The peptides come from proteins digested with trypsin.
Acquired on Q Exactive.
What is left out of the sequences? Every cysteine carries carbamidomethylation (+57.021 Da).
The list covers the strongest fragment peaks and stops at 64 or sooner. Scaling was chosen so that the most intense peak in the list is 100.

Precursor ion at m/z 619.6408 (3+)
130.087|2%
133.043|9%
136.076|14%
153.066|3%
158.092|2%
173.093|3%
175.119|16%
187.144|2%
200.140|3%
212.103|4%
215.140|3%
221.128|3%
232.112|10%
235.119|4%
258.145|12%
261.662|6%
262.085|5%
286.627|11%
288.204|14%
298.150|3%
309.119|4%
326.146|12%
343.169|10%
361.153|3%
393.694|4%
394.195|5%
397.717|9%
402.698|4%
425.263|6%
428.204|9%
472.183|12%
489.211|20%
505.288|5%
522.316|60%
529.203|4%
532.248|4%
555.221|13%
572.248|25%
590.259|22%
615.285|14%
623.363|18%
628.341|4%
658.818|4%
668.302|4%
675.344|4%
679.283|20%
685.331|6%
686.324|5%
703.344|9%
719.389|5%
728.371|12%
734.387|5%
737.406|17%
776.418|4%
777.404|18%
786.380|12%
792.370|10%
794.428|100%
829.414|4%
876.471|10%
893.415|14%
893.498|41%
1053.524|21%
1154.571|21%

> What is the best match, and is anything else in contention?
PGGNYTITCVGNTPHLR
Conf.: very strong, 99%

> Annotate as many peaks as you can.
794.428  y7
522.316  y4
893.498  y8
572.248  b6-H2O
590.259  b6
1154.571  y10
1053.524  y9
489.211  b5
777.404  y7-NH3
623.363  y5
737.406  y6
175.119  y1
288.204  y2
136.076  Y immonium
326.146  b4
472.183  b5-NH3
786.380  b8-H2O
876.471  y8-NH3
133.043  C(cam) immonium
703.344  b7
397.717  y7 2+
261.662  y4 2+
685.331  b7-H2O
425.263  y3
719.389  y6-H2O
262.085  TC internal
505.288  y4-NH3
235.119  PH internal
309.119  b4-NH3
212.103  b3
776.418  y7-H2O
675.344  a7
361.153  TCV internal
298.150  a4
215.140  TI internal
187.144  TI-CO internal
158.092  y1-NH3

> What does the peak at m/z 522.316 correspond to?
The peak at m/z 522.316 comes from y4, that is, the last 4 residues (PHLR), charge 1+.

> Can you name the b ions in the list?
b3, b4, b5, b6 and b7.